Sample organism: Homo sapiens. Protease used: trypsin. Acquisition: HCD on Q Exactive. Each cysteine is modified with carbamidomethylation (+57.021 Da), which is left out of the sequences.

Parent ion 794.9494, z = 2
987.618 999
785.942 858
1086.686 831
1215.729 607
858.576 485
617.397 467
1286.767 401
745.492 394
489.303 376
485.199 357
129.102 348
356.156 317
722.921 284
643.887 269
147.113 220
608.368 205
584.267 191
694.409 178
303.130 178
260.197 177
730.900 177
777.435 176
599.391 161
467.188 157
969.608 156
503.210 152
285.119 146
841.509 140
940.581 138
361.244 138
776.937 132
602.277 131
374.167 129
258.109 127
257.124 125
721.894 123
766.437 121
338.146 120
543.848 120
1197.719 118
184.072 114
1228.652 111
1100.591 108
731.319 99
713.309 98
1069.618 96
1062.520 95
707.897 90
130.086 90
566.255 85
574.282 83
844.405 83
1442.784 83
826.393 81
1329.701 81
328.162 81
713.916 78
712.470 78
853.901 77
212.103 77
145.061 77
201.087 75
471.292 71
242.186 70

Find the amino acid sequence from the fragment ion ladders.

Since the precursor at m/z 794.9494 has charge 2+, its neutral mass is 1587.884 Da.

y series, reading in from the C-terminus, initial value water plus a proton (19.018):
y1 147.113: +128.095 = K
y2 260.197: +113.084 = L/I
y3 361.244: +101.047 = T
y ion 489.303: +128.059 = a gap that may be Q, or A + G (this step gives no order)
y ion 617.397: +128.094 = K
y ion 745.492: +128.095 = K
y ion 858.576: +113.084 = L/I
y ion 987.618: +129.042 = E
y ion 1086.686: +99.068 = V
y ion 1215.729: +129.043 = E
y ion 1286.767: +71.038 = A
Taking the last y ion from MH+ leaves 302.12 = an unread stretch

Here is the b series, read from the N-terminus and starting from a proton (1.007):
b2 145.061: +144.054 = a gap that may be G + S (this step gives no order)
b4 303.130: +158.069 = a gap that may be A + S, or G + T (this step gives no order)
b5 374.167: +71.037 = A
b6 503.210: +129.043 = E
b7 602.277: +99.067 = V
b8 731.319: +129.042 = E
b9 844.405: +113.086 = L/I
b11 1100.591: +256.186 = maybe K + K
b ion 1228.652: +128.061 = a gap that may be Q, or A + G (this step gives no order)
b ion 1329.701: +101.049 = T
b ion 1442.784: +113.083 = L/I
What is left from the last b ion to MH+ less water: 128.10 = K

From these steps alone: <144.054><158.069>AEVELKK<128.061>TLK. Leu and Ile weigh the same, so both are written L.

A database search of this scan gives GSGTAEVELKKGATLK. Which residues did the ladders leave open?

144.054 = GS (calculated 144.053)
158.069 = GT (calculated 158.069)
128.061 = GA (calculated 128.059)
The peptide's calculated mass is 1587.883 Da.

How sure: 99%
Assigned peaks: 129.102 is y1-H2O, 130.086 is y1-NH3, 145.061 is b2, 147.113 is y1, 184.072 is b3-H2O, 201.087 is internal-AE, 242.186 is y2-H2O, 260.197 is y2, 285.119 is b4-H2O, 303.130 is b4, 356.156 is b5-H2O, 361.244 is y3, 374.167 is b5, 471.292 is y5-H2O, 485.199 is b6-H2O, 489.303 is y5, 503.210 is b6, 543.848 is y10 2+, 574.282 is a7, 584.267 is b7-H2O, 599.391 is y6-H2O, 602.277 is b7, 608.368 is y11 2+, 617.397 is y6, 643.887 is y12 2+, 694.409 is y13 2+, 713.309 is b8-H2O, 713.916 is y14-H2O 2+, 721.894 is b15 2+, 722.921 is y14 2+, 731.319 is b8, 745.492 is y7, 766.437 is y15 2+, 785.942 is prec-H2O 2+, 826.393 is b9-H2O, 844.405 is b9, 858.576 is y8, 969.608 is y9-H2O, 987.618 is y9, 1086.686 is y10, 1100.591 is b11, 1197.719 is y11-H2O, 1215.729 is y11, 1228.652 is b13, 1286.767 is y12, 1329.701 is b14, 1442.784 is b15